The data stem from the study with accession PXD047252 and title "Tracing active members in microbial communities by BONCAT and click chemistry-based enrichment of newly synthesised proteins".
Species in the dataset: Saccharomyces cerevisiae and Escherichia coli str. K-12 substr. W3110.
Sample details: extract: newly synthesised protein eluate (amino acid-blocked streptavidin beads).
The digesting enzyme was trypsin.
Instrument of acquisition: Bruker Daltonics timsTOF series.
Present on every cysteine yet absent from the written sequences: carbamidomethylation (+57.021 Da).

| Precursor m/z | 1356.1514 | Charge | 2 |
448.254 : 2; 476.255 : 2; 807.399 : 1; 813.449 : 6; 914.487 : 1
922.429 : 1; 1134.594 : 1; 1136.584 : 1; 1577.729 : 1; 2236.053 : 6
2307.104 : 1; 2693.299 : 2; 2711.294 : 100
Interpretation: GLAYAPYADLVWCETSTPDLELAR
Certainty: 90%
Chemical formula: C122H183N29O39S; Calculated mass: 2710.2949 Da; Error: -2.4 ppm; Protein: Isocitrate lyase (aceA, P0A9G6)
Fragment annotation:
813.449: y7
914.487: y8
1577.729: y13
2236.053: y19
2307.104: y20
476.255: b5
807.399: b8
922.429: b9
1134.594: b11
448.254: a5
2711.294: p